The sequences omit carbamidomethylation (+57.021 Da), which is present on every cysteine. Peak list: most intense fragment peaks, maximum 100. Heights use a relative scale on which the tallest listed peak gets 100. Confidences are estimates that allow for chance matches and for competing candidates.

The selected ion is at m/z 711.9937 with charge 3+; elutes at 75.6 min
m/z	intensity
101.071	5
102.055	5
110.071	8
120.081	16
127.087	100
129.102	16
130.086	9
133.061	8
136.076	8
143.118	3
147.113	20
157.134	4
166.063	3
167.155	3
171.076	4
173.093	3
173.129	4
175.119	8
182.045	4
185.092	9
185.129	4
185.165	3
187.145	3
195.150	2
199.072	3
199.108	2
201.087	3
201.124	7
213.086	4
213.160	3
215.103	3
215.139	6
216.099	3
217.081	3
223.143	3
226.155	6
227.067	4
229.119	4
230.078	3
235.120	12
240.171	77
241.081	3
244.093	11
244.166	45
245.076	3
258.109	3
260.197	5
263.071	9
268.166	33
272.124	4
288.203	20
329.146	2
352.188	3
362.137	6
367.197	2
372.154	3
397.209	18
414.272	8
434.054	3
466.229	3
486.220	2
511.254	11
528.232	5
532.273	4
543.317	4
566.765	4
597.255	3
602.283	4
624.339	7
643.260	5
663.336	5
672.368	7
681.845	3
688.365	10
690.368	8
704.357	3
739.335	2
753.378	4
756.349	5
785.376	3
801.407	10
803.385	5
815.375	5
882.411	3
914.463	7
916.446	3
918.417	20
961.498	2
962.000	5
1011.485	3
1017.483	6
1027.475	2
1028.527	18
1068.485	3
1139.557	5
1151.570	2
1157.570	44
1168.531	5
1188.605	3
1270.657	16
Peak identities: y1 = 175.119, y2 = 288.203, y4 = 532.273, y6 = 688.365, y7 = 803.385, y8 = 918.417, y9 = 1017.483, b2 = 244.093, b3 = 372.154, b6 = 643.260, b7 = 756.349, y7-H2O = 785.376, b2-NH3 = 227.067, b7-NH3 = 739.335, a2 = 216.099, imm Q = 101.071, imm E = 102.055
Call: DQQEAALVDM[Oxidation]VN[Deamidated]DGVEDLR
Confidence: 90%
Competing matches: n/a
Modifications: oxidation on M10 and deamidation on N12
Calculated mass: 2132.9532 Da
Cleavages seen: 11 of 18
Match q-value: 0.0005
Protein match: Glutathione S-transferase P (GSTP1, P09211)
Position in protein: 83-101
Precursor neutral mass: 2132.959 Da
Order taken from the database: D1-Q2, E4-A6, V8-M10, G14-V15, E16-D17

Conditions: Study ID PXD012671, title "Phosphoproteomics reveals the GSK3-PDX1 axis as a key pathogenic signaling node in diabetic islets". Species in the dataset: Homo sapiens and Mus musculus. SDC lysis, single-step reduction/alkylation, tryptic digestion (iST); phosphopeptides enriched with TiO2 (EasyPhos); single-run LC-MS/MS without prefractionation on Q Exactive. Sample conditions: material: pancreatic islets. Digestion was done with trypsin. Fragmentation was carried out by HCD, with Q Exactive as the instrument.